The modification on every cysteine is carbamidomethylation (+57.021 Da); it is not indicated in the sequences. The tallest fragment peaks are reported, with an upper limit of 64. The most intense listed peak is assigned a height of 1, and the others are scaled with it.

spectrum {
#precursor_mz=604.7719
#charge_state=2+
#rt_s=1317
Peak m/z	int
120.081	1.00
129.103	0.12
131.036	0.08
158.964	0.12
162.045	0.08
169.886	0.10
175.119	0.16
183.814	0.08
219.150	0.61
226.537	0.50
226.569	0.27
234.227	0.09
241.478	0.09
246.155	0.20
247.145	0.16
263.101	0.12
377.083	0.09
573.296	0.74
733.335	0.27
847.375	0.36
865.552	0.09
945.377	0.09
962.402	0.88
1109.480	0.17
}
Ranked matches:
1) VFDNCPTEAR (confidence 0.99)
Formula: C50H77N15O18S; Theoretical neutral mass: 1207.5292 Da; Backbone bonds with an ion: 7 of 9; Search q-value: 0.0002; Observed mass: 1207.529 Da; Order taken from the database: P6-E8
What each peak is: 120.081 -> imm F, 175.119 -> y1, 219.150 -> a2, 246.155 -> y2, 247.145 -> b2, 263.101 -> FD internal, 573.296 -> y5, 733.335 -> y6, 847.375 -> y7, 945.377 -> b8-H2O, 962.402 -> y8, 1109.480 -> y9

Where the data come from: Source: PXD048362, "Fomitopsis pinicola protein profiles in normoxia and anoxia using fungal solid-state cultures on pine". Sample organism: Fomitopsis pinicola. Peptides were produced with trypsin as the protease. Spectrometer: Orbitrap Exploris 480.